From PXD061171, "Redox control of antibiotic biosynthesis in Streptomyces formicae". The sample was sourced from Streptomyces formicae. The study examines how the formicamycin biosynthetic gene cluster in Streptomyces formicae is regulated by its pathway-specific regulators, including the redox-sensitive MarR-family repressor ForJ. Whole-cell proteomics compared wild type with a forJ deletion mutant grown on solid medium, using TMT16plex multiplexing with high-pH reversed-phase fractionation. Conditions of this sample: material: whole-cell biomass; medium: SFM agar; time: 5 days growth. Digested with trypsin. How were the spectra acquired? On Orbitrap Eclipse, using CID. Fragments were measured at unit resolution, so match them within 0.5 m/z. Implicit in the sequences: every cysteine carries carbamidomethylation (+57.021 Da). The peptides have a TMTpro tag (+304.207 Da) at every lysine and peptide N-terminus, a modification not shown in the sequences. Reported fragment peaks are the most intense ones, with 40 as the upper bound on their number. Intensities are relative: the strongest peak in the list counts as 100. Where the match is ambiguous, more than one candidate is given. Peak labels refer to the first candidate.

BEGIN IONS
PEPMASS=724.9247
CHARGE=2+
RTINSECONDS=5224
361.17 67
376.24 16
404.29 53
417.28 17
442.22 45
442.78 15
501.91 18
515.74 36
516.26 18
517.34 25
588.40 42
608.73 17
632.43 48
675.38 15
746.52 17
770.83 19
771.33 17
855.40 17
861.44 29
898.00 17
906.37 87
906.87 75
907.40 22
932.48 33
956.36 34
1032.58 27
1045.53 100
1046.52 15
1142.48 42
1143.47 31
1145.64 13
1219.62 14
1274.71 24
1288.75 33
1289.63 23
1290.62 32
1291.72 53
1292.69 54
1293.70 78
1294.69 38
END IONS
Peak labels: {"417.28": "y3", "861.44": "y7", "932.48": "y8", "1045.53": "y9", "404.29": "b1", "517.34": "b2", "588.40": "b3", "1032.58": "b7", "1145.64": "b8", "1274.71": "b9", "376.24": "a1", "1046.52": "y9 M+1"}
Likeliest peptide: VIAPFAELER (0.99)
Formula: C61[13C]7H110N14[15N]2O18; Precursor error: -0.8 ppm; Share of listed intensity explained: 29%; Cleavages seen: 6 of 9; Order not fixed by the main ion series: P4-E7